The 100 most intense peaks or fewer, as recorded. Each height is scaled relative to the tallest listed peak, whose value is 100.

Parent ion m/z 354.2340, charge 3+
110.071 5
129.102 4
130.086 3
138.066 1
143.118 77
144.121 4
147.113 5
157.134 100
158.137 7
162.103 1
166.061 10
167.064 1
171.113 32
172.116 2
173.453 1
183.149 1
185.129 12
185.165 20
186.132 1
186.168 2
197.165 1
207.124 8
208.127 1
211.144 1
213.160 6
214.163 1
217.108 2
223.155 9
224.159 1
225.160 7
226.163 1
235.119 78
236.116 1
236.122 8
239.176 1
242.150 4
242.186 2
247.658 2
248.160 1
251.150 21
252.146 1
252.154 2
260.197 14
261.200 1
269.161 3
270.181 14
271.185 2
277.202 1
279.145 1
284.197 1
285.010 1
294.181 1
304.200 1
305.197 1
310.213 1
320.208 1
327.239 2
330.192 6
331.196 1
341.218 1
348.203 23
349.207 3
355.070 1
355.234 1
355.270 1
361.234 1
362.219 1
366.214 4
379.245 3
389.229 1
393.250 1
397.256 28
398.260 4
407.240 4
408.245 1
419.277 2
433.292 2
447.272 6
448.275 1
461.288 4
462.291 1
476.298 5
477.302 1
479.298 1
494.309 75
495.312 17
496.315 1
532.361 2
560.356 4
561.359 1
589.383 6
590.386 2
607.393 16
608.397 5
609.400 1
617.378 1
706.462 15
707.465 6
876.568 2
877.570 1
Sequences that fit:
* AIGLVLPHLK (confidence 99%)
Elemental formula: C51H89N13O11
Theoretical neutral mass: 1059.6805 Da
Intensity explained: 89%
Backbone bonds with an ion: 8 of 9
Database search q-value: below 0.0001
Source protein: Glyceraldehyde-3-phosphate dehydrogenase (gapA, A0AA86AL51)
Protein positions: 215-224
Organism: Sulfurospirillum multivorans
Stretches of unproven order: A1-I2
Peak annotations: [(110.071, "imm. H"), (129.102, "y1-H2O"), (130.086, "y1-NH3"), (143.118, "int IG-CO"), (144.121, "int IG-CO 13C"), (147.113, "y1"), (157.134, "a2"), (158.137, "a2 13C"), (171.113, "int IG"), (172.116, "int IG 13C"), (183.149, "int LP-CO"), (185.129, "b2"), (185.165, "int LV-CO"), (186.132, "b2 13C"), (186.168, "int LV-CO 13C"), (207.124, "int PH-CO"), (208.127, "int PH-CO 13C"), (211.144, "int LP"), (213.160, "int LV"), (214.163, "int LV 13C"), (223.155, "int HL-CO"), (224.159, "int HL-CO 13C"), (235.119, "int PH"), (236.122, "int PH 13C"), (242.150, "b3"), (242.186, "y2-H2O"), (247.658, "y4^2+"), (248.160, "y4^2+ 13C"), (251.150, "int HL"), (252.154, "int HL 13C"), (260.197, "y2"), (261.200, "y2 13C"), (270.181, "int GLV"), (271.185, "int GLV 13C"), (284.197, "int IGL"), (304.200, "y5^2+"), (310.213, "int VLP"), (348.203, "int LPH"), (349.207, "int LPH 13C"), (379.245, "y3-H2O"), (397.256, "y3"), (398.260, "y3 13C"), (447.272, "int VLPH"), (448.275, "int VLPH 13C"), (461.288, "int LPHL"), (462.291, "int LPHL 13C"), (476.298, "y4-H2O"), (477.302, "y4-H2O 13C"), (494.309, "y4"), (495.312, "y4 13C"), (496.315, "y4 13C2"), (607.393, "y5"), (608.397, "y5 13C"), (609.400, "y5 13C2"), (706.462, "y6"), (707.465, "y6 13C"), (876.568, "y8"), (877.570, "y8 13C")]

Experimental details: Species listed for the study: Sulfurospirillum multivorans and Sulfurospirillum cavolei NBRC 109482. Sample conditions: material: cells; extract: crude extract, short SDS gel cleanup. The enzyme used for digestion was trypsin. Spectra were recorded on Orbitrap Fusion using HCD fragmentation.